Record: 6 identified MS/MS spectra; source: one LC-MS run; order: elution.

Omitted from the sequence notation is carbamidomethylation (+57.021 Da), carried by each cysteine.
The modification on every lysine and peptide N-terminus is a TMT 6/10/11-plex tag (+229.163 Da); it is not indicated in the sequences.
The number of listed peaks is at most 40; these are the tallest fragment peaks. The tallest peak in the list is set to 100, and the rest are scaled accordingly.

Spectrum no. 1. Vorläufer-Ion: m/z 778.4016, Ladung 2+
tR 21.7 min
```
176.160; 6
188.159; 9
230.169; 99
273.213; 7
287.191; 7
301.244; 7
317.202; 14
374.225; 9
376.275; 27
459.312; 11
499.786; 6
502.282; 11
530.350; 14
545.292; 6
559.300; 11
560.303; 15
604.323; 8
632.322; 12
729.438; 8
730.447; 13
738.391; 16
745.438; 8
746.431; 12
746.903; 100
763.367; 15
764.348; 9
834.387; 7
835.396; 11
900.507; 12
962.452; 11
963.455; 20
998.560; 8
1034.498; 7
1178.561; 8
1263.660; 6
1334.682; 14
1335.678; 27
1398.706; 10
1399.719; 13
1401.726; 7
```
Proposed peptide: SNNSMAQAM(+15.99)K, good
Matched peaks: 376.28 is y1 +K, 317.20 is b1 +S, 545.29 is b3 +NN, 632.32 is b4 +S, 763.37 is b5 +M, 834.39 is b6 +A, 962.45 is b7 +Q, 459.31 is y2-CH4SO, 530.35 is y3-CH4SO, 604.32 is a4, 230.17 is intact tag

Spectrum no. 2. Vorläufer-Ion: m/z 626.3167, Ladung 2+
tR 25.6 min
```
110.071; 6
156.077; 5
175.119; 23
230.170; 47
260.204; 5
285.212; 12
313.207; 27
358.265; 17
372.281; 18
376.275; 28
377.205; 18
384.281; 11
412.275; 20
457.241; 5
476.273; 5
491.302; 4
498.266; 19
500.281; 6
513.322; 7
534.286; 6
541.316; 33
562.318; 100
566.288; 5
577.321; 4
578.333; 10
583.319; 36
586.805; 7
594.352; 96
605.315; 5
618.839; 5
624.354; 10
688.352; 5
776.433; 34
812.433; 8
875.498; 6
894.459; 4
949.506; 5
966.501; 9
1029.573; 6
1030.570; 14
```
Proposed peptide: M(+15.99)IDM(+15.99)PVER, good
Matched peaks: 175.12 is y1 +R, 500.28 is y4 +PVE, 377.21 is b1 +M(+15.99), 605.32 is b3 +ID, 583.32 is y5-CH4SO, 541.32 is b3-CH4SO, 688.35 is b4-CH4SO, 577.32 is a3, 230.17 is intact tag

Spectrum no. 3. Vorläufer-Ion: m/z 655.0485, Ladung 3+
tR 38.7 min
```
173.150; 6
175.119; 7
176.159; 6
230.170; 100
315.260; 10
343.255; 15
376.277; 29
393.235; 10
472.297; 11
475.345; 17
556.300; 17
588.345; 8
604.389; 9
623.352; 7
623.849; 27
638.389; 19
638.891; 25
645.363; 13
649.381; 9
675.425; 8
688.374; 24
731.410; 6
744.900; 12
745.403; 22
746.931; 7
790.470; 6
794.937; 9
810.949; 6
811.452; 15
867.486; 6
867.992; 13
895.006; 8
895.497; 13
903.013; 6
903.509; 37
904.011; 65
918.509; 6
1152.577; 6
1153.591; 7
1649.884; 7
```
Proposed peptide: IETDKENAEVK, firm
Matched peaks: 376.28 is y1 +K, 475.35 is y2 +V, 604.39 is y3 +E, 675.43 is y4 +A, 918.51 is y6 +EN, 638.39 is y7++ +K, 810.95 is y10++ +ETD, 343.26 is b1 +I, 472.30 is b2 +E, 688.37 is b4 +TD, 744.90 is b9++, 315.26 is a1, 649.38 is precursor-NH3+++, 230.17 is intact tag, 638.89 is y7++ 13C

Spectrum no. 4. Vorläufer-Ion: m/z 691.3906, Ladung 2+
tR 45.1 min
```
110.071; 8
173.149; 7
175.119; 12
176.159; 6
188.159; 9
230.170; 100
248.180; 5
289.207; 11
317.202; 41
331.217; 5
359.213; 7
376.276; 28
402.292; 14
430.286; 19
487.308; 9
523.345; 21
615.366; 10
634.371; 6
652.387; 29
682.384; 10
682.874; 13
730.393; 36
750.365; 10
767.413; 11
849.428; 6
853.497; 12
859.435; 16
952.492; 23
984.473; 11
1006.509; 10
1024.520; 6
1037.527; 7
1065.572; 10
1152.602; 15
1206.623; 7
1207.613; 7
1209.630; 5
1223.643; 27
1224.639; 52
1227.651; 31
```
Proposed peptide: SIGQDEFK, firm
Matched peaks: 376.28 is y1 +K, 523.35 is y2 +F, 652.39 is y3 +E, 767.41 is y4 +D, 952.49 is y6 +GQ, 1065.57 is y7 +I, 317.20 is b1 +S, 430.29 is b2 +I, 487.31 is b3 +G, 615.37 is b4 +Q, 730.39 is b5 +D, 859.44 is b6 +E, 1006.51 is b7 +F, 634.37 is y3-H2O, 289.21 is a1, 402.29 is a2, 682.38 is precursor-H2O++, 682.87 is precursor-NH3++, 230.17 is intact tag

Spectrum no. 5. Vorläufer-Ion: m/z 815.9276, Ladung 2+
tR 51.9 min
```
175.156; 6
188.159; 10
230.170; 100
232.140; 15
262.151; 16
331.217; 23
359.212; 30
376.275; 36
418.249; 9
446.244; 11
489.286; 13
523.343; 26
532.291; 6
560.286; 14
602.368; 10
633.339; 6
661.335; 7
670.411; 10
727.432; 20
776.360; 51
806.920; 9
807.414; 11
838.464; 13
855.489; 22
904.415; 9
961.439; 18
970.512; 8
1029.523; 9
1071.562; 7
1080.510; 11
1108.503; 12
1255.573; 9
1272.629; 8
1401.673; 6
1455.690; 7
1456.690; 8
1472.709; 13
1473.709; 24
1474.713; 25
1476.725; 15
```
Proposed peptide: ESNTDQGFFK, firm
Matched peaks: 376.28 is y1 +K, 523.34 is y2 +F, 670.41 is y3 +F, 727.43 is y4 +G, 855.49 is y5 +Q, 970.51 is y6 +D, 1071.56 is y7 +T, 1272.63 is y9 +SN, 359.21 is b1 +E, 446.24 is b2 +S, 560.29 is b3 +N, 661.34 is b4 +T, 776.36 is b5 +D, 904.42 is b6 +Q, 961.44 is b7 +G, 1108.50 is b8 +F, 1255.57 is b9 +F, 838.46 is y5-NH3, 331.22 is a1, 418.25 is a2, 532.29 is a3, 633.34 is a4, 1080.51 is a8, 806.92 is precursor-H2O++, 807.41 is precursor-NH3++, 230.17 is intact tag

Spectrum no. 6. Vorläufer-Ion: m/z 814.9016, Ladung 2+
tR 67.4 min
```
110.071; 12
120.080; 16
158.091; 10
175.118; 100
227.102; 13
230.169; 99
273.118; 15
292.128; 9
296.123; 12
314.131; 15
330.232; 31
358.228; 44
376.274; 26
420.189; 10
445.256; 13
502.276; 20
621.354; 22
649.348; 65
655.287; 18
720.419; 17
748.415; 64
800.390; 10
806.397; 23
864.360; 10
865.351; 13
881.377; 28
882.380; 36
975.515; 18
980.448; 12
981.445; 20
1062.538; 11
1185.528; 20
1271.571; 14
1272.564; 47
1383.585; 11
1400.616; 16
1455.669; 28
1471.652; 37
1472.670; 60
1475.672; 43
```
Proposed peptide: QSGFVPESMFDR, firm
Matched peaks: 175.12 is y1 +R, 655.29 is y5, 881.38 is y7 +PE, 980.45 is y8 +V, 1271.57 is y11 +SGF, 358.23 is b1 +Q, 445.26 is b2 +S, 502.28 is b3 +G, 649.35 is b4 +F, 748.42 is b5 +V, 158.09 is y1-NH3, 273.12 is y2-NH3, 420.19 is y3-NH3, 864.36 is y7-NH3, 330.23 is a1, 621.35 is a4, 720.42 is a5, 227.10 is int. PE, 292.13 is int. SGF, 296.12 is int. PES-H2O, 314.13 is int. PES, 120.08 is Imm-F, 230.17 is intact tag

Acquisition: Organisms in this study: Homo sapiens and Mus musculus. Recorded for this sample: method: TMT isobaric labelling, high pH reversed-phase fractionation, nanoLC-MS/MS DDA; fraction: fraction 10. The enzyme used for digestion was trypsin. Precursor fragmentation: HCD.